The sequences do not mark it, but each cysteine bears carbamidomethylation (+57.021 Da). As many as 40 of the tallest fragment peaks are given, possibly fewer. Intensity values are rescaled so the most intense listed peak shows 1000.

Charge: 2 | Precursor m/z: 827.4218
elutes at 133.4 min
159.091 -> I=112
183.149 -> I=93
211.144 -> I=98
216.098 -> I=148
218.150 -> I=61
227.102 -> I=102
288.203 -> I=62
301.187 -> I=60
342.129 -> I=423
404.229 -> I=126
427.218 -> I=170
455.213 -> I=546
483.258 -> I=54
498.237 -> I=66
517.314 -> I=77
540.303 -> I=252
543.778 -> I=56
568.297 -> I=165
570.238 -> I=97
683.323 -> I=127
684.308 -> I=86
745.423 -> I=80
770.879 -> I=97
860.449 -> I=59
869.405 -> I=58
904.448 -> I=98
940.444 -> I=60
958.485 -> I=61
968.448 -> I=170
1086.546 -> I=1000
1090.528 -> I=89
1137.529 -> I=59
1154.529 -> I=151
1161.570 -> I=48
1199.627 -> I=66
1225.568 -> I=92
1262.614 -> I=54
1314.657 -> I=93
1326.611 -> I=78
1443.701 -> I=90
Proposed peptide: LPEDIPEDVEIWAK
ID confidence: almost certain, 99%
Modified residues: none; Elemental formula: C76H116N16O25; Precursor error: -0.4 ppm; Matched intensity: 74%; Bonds covered: 10 of 13; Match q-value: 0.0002; Source protein: Cysteine synthase (cysM, O67507); Residues: 41-54; Protein's organism: Aquifex aeolicus; Observed mass: 1652.829 Da
Labelled peaks:
159.091 -> I=112 "Imm-W"
183.149 -> I=93 "a2"
211.144 -> I=98 "b2"
216.098 -> I=148 "n/a"
218.150 -> I=61 "y2"
227.102 -> I=102 "int(PE)"
288.203 -> I=62 "n/a"
301.187 -> I=60 "n/a"
342.129 -> I=423 "int(PED)"
404.229 -> I=126 "y3"
427.218 -> I=170 "a4"
455.213 -> I=546 "b4"
483.258 -> I=54 "n/a"
498.237 -> I=66 "n/a"
517.314 -> I=77 "y4"
540.303 -> I=252 "a5"
543.778 -> I=56 "y9^2"
568.297 -> I=165 "b5"
570.238 -> I=97 "int(PEDVE)"
683.323 -> I=127 "int(PEDVEI)"
684.308 -> I=86 "n/a"
745.423 -> I=80 "y6"
770.879 -> I=97 "y13^2"
860.449 -> I=59 "y7"
869.405 -> I=58 "n/a"
904.448 -> I=98 "n/a"
940.444 -> I=60 "n/a"
958.485 -> I=61 "n/a"
968.448 -> I=170 "n/a"
1086.546 -> I=1000 "y9"
1090.528 -> I=89 "n/a"
1137.529 -> I=59 "b10"
1154.529 -> I=151 "n/a"
1161.570 -> I=48 "n/a"
1199.627 -> I=66 "y10"
1225.568 -> I=92 "n/a"
1262.614 -> I=54 "n/a"
1314.657 -> I=93 "y11"
1326.611 -> I=78 "n/a"
1443.701 -> I=90 "y12"

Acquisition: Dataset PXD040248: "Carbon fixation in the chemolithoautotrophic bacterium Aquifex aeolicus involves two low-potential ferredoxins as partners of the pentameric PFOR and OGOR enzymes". Sample source (organism): Aquifex aeolicus. Sample conditions: strain: VF5; material: cells; medium: SME mineral medium with thiosulfate under H2/CO2; time: late exponential phase; extract: total protein extract (5% SDS), S-Trap digestion. The proteins had been digested by trypsin. Mass spectrometer: Q Exactive. Fragmentation method: HCD.